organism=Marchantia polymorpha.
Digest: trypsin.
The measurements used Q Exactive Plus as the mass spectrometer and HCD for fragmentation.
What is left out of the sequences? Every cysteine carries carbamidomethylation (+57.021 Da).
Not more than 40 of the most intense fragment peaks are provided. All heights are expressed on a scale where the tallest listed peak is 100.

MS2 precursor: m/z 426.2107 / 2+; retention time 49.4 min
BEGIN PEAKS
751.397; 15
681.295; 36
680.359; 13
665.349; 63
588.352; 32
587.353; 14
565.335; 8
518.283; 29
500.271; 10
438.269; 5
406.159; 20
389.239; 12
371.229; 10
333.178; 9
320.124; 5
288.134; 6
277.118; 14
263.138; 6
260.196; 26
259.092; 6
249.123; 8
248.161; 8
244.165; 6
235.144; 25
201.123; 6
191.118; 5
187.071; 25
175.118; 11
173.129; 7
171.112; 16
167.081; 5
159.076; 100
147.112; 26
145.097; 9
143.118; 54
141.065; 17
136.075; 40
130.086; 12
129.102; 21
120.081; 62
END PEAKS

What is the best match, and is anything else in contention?
1) DAFEELK, 99%

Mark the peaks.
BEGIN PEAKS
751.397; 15 n/a
681.295; 36 n/a
680.359; 13 n/a
665.349; 63 y5+
588.352; 32 n/a
587.353; 14 n/a
565.335; 8 n/a
518.283; 29 y4+
500.271; 10 y4-H2O+
438.269; 5 n/a
406.159; 20 int. FEE
389.239; 12 y3+
371.229; 10 y3-H2O+
333.178; 9 y5++
320.124; 5 n/a
288.134; 6 n/a
277.118; 14 int. FE
263.138; 6 n/a
260.196; 26 y2+
259.092; 6 int. EE
249.123; 8 int. FE-CO
248.161; 8 n/a
244.165; 6 n/a
235.144; 25 n/a
201.123; 6 n/a
191.118; 5 n/a
187.071; 25 b2+
175.118; 11 n/a
173.129; 7 n/a
171.112; 16 n/a
167.081; 5 n/a
159.076; 100 a2+
147.112; 26 y1+
145.097; 9 n/a
143.118; 54 n/a
141.065; 17 n/a
136.075; 40 n/a
130.086; 12 y1-NH3+
129.102; 21 y1-H2O+
120.081; 62 imm(F)
END PEAKS

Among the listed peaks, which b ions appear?
b2.